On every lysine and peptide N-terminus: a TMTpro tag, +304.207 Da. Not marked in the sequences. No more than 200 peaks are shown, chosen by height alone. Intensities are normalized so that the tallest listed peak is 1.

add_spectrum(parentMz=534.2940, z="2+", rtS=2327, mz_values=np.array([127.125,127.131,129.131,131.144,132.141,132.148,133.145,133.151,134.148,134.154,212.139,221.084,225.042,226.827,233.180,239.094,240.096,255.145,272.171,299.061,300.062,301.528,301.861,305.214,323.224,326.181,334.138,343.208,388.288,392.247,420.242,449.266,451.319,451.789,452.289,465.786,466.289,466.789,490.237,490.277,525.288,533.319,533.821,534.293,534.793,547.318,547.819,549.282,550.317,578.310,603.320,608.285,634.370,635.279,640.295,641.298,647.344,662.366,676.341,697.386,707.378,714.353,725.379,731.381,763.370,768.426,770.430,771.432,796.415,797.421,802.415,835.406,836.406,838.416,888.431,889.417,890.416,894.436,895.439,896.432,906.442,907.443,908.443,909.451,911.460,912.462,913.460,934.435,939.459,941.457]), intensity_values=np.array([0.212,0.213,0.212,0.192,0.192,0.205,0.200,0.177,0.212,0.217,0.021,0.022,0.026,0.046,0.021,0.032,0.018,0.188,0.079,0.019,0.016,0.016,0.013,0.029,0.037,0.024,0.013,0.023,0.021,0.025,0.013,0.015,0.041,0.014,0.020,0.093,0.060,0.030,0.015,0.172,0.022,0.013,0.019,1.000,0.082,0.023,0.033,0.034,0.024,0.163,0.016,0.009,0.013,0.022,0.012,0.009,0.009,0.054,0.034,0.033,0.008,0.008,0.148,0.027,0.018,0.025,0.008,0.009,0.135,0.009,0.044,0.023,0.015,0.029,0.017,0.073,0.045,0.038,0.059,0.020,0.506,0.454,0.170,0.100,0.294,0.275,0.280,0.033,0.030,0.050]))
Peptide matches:
- SGEFAPR, 98%
Modifications: only the fixed ones
Theoretical neutral mass: 1066.5732 Da
Precursor error: +0.2 ppm
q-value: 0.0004
Protein: Putative Mg chelatase (Bd2797, Q6MJI0)
Species: Bdellovibrio bacteriovorus
Measured neutral mass: 1066.573 Da
Stretches of unproven order: P6-R7
Peak annotations: 534.293 = parent++ | 134.154 = reporter | 127.131 = reporter | 129.131 = reporter | 134.148 = reporter | 127.125 = reporter | 132.148 = reporter | 133.145 = reporter | 131.144 = reporter | 132.141 = reporter | 255.145 = y2-NH3 | 133.151 = reporter | 490.277 = y4 | 578.310 = b3 | 725.379 = b4 | 796.415 = b5 | 534.793 = parent++ 13C | 272.171 = y2 | 676.341 = y6 | 697.386 = a4 | 305.214 = cleaved tag | 392.247 = b1 | 550.317 = a3 | 326.181 = y3-NH3 | 343.208 = y3 | 525.288 = parent-H2O++ | 449.266 = b2 | 334.138 = GEF internal | 797.421 = b5 13C

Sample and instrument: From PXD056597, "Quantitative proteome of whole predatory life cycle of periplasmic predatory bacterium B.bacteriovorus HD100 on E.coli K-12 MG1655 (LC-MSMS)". Species of origin: Bdellovibrio bacteriovorus HD100. Sample conditions: strain: HD100 and K-12 MG1655; material: cell pellet; genotype: wild type; medium: Ca/HEPES buffer. The digesting enzyme was trypsin. Instrument | Orbitrap Fusion Lumos.